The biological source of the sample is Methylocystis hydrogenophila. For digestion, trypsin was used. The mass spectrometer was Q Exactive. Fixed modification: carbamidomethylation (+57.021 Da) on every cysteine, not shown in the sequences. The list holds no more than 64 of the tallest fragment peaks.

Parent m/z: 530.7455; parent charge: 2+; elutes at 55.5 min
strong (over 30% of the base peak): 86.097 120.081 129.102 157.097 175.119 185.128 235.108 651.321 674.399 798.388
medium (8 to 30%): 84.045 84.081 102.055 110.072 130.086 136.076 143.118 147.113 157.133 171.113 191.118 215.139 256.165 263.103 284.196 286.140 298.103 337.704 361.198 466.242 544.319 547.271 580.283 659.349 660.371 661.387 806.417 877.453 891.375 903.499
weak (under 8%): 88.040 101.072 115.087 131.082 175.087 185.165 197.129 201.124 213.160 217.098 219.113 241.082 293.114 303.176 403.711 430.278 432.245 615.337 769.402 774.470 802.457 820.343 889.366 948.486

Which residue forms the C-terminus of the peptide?
R, that is, arginine.

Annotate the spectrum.
175.119 (y1 +R); 303.176 (y2 +Q); 466.242 (y3 +Y); 580.283 (y4 +N); 651.321 (y5 +A); 798.388 (y6 +F); 263.103 (b2 +DF); 88.040 (a1); 235.108 (a2); 84.045 (immonium Q-NH3); 101.072 (immonium Q); 120.081 (immonium F); 136.076 (immonium Y)

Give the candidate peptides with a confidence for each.
DFFANYQR [almost certain]

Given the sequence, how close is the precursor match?
-0.9 ppm, based on a calculated m/z of 530.7460.

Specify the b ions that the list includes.
b2.

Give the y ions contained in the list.
y1, y2, y3, y4, y5 and y6.

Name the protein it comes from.
Polyketide cyclase (LMG27198_14890, A0A9W6LRI5, Methylocystis echinoides), residues 36 to 43 (not unique: other genes encoding it, 1).